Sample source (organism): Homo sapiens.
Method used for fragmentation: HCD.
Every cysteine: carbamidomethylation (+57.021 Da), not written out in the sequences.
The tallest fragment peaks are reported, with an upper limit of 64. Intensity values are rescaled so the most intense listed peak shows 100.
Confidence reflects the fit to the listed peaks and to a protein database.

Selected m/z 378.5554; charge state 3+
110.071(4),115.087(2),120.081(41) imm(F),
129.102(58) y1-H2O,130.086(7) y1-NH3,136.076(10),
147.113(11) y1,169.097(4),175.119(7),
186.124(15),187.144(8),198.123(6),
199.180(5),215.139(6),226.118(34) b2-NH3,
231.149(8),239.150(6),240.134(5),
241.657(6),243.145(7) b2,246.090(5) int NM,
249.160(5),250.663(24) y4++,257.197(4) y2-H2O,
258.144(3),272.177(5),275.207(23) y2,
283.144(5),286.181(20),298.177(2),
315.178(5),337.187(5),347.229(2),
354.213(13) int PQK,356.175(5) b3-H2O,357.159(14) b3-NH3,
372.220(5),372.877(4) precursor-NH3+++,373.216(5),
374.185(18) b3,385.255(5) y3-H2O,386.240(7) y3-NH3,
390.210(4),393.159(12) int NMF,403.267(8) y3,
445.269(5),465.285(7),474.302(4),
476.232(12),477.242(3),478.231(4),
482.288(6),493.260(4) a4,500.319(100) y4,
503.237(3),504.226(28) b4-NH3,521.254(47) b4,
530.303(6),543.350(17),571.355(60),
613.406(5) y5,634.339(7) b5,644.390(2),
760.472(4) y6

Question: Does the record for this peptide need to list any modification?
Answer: No reportable modification.

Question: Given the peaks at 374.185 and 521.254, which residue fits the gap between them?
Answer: Here the gap is 147.069, a match for phenylalanine (F) with its residue mass of 147.068.

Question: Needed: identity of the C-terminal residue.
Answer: Lysine, written K.

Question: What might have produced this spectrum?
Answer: KNMFLPQKK (confident, 99%)

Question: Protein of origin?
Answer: Cullin-5 (CUL5, Q93034), residues 743 to 751.

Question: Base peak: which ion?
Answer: That peak, m/z 500.319, is y4: the last 4 residues (PQKK), charge 1+.